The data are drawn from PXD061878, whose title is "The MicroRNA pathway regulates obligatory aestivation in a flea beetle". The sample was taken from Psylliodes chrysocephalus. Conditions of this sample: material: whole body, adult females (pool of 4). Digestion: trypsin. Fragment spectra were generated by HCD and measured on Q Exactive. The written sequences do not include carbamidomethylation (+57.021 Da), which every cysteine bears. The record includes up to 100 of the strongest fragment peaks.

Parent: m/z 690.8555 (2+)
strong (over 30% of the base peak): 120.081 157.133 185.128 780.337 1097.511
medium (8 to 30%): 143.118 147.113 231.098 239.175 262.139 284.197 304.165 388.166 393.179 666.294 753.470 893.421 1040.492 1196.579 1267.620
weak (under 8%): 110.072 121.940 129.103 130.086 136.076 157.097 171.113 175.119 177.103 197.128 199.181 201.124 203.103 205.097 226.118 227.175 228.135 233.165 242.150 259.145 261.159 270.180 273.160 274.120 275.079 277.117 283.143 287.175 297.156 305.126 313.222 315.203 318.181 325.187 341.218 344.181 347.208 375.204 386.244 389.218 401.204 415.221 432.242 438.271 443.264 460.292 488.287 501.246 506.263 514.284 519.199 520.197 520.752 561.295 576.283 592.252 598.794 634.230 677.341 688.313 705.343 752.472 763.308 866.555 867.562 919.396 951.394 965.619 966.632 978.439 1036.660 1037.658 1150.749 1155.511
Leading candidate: IAVGFINCLMDK
Confidence in the match: confident, 99%
Runners-up: n/a
Modified residues: only the fixed ones
Formula: C61H101N15O17S2
Theoretical neutral mass: 1379.6941 Da
Error: +1.7 ppm
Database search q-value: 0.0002
From protein: Uncharacterized protein (PSYICH_LOCUS8312, A0A9P0CSY9)
Residues: 125-136
Precursor neutral mass: 1379.696 Da
Order not fixed by the main ion series: none
Peak annotations: 120.081 = F immonium, 129.103 = y1-H2O, 130.086 = y1-NH3, 143.118 = internal AV-CO, 147.113 = y1, 157.097 = internal VG, 157.133 = a2, 171.113 = internal AV, 177.103 = internal GF-CO, 185.128 = b2, 205.097 = internal GF, 228.135 = internal IN, 233.165 = internal FI-CO, 261.159 = internal FI, 262.139 = y2, 274.120 = internal CL, 275.079 = internal NC, 284.197 = b3, 304.165 = internal VGF, 313.222 = a4, 318.181 = internal GFI, 341.218 = b4, 375.204 = internal FIN, 388.166 = internal INC, 393.179 = y3, 460.292 = a5, 488.287 = b5, 501.246 = internal INCL, 506.263 = y4, 520.752 = y8^2+, 598.794 = y10^2+, 666.294 = y5, 763.308 = y6-NH3, 780.337 = y6, 893.421 = y7, 1040.492 = y8, 1097.511 = y9, 1196.579 = y10, 1267.620 = y11
Probably co-isolated: TEIAVLPINLPAK (2+), giving 231.098 = b2, 315.203 = y3, 344.181 = b3, 415.221 = b4, 514.284 = b5